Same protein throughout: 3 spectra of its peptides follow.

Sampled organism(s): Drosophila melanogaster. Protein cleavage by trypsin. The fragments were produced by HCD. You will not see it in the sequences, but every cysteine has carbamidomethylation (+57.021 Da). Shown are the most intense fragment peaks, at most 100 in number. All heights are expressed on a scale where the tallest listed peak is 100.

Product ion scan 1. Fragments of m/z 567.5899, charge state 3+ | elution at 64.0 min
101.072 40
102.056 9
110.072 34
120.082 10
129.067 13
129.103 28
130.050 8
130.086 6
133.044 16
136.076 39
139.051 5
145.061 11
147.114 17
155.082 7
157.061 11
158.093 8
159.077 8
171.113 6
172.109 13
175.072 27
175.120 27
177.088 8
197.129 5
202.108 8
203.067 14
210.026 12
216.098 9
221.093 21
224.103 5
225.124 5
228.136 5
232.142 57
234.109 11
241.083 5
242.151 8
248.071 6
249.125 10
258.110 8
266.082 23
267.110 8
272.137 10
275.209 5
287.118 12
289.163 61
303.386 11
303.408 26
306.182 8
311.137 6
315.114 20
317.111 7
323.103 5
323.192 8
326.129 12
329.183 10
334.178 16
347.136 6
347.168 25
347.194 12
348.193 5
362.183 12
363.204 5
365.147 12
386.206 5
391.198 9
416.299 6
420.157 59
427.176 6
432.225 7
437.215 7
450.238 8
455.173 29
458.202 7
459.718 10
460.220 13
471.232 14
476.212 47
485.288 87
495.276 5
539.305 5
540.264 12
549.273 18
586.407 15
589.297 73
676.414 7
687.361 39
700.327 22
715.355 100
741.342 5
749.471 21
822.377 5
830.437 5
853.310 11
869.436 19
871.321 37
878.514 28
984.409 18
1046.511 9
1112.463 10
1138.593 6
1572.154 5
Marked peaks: 175.120: y1 | 232.142: y2 | 347.168: y3 | 476.212: y4 | 589.297: y5 | 830.437: y7 | 1046.511: y9 | 203.067: b2 | 317.111: b3 | 871.321: b8 | 984.409: b9 | 1112.463: b10 | 158.093: y1-NH3 | 458.202: y4-H2O | 700.327: y6-NH3 | 741.342: y13-NH3++ | 853.310: b8-H2O | 175.072: a2 | 101.072: immonium Q | 102.056: immonium E | 110.072: immonium H
Proposed peptides:
- DSNSNHSELQLEDGR (99%)

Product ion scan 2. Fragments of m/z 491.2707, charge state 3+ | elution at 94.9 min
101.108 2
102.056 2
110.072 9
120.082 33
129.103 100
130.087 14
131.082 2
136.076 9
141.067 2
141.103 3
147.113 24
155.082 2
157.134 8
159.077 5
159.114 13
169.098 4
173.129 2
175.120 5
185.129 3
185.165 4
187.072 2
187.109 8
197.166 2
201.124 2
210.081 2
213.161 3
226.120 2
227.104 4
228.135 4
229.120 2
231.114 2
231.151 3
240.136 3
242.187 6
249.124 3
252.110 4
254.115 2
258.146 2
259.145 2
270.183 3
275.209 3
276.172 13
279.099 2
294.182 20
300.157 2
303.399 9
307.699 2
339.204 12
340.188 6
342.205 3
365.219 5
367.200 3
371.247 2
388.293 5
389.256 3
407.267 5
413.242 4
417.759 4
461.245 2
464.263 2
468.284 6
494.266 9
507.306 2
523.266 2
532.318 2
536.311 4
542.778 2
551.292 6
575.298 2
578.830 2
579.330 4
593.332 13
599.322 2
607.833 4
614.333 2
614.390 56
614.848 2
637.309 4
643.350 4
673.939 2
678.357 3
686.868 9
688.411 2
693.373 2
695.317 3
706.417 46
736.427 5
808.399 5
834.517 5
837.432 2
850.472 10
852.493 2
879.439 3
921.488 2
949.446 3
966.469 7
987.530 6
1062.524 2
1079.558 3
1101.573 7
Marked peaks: 147.113: y1 | 294.182: y2 | 407.267: y3 | 536.311: y4 | 736.427: y6 | 850.472: y7 | 987.530: y8 | 494.266: y8++ | 1101.573: y9 | 551.292: y9++ | 607.833: y10++ | 643.350: y11++ | 686.868: y12++ | 187.109: b2 | 258.146: b3 | 129.103: y1-H2O | 130.087: y1-NH3 | 542.778: y9-NH3++ | 599.322: y10-NH3++ | 678.357: y12-NH3++ | 169.098: b2-H2O | 240.136: b3-H2O | 159.114: a2 | 101.108: immonium K | 102.056: immonium E | 110.072: immonium H | 120.082: immonium F
Proposed peptides:
- VSAINHNSIELFK (99%)
Another precursor seems to contribute: FKLVEAFK, 2+, precursor 491.29. Ions: 276.172: b2 | 365.219: y3 | 389.256: b3 | 593.332: y5 | 688.411: b6 | 706.417: y6 | 834.517: y7

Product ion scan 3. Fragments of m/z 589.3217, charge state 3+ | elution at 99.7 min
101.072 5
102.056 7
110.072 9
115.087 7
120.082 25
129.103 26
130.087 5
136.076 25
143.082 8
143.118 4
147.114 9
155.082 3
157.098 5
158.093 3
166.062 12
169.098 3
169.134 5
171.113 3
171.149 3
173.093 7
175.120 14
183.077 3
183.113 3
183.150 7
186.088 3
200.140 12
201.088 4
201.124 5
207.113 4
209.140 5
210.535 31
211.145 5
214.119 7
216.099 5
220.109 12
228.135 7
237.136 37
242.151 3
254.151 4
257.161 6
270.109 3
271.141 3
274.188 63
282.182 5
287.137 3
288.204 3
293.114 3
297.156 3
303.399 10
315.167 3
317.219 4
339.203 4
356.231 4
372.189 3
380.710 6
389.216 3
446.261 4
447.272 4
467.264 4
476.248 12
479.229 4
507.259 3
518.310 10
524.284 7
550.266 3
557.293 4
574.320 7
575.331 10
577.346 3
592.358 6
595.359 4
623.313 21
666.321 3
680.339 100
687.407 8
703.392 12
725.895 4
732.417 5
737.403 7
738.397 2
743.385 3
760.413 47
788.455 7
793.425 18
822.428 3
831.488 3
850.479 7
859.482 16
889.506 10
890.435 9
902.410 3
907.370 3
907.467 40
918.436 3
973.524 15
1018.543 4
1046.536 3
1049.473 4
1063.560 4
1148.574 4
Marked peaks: 175.120: y1 | 274.188: y2 | 389.216: y3 | 476.248: y4 | 623.313: y5 | 680.339: y6 | 793.425: y7 | 907.467: y8 | 1063.560: y10 | 237.136: b2 | 447.272: b4 | 518.310: b5 | 575.331: b6 | 703.392: b7 | 760.413: b8 | 380.710: b8++ | 859.482: b9 | 973.524: b10 | 158.093: y1-NH3 | 257.161: y2-NH3 | 372.189: y3-NH3 | 890.435: y8-NH3 | 1046.536: y10-NH3 | 743.385: b8-NH3 | 209.140: a2 | 732.417: a8 | 831.488: a9 | 129.103: internal GV-CO | 143.118: internal LG-CO | 157.098: internal GV | 171.113: internal LG | 183.150: internal PL-CO | 186.088: internal GQ | 200.140: internal NL-CO | 211.145: internal PL | 214.119: internal VN | 228.135: internal NL | 242.151: internal LAG | 271.141: internal GVN | 282.182: internal PLA | 339.203: internal PLAG | 467.264: internal PLAGQ | 524.284: internal PLAGQG | 101.072: immonium Q | 110.072: immonium H | 120.082: immonium F
Proposed peptides:
- VHPLAGQGVNLGFSDVR (99%)

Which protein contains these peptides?
Ubiquinone biosynthesis monooxygenase COQ6, mitochondrial (Coq6, Q9VMQ5).

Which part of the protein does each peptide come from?
VSAINHNSIELFK (100-112), DSNSNHSELQLEDGR (192-206), VHPLAGQGVNLGFSDVR (379-395).

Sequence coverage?
The covered part amounts to 45 of 477 residues (9%).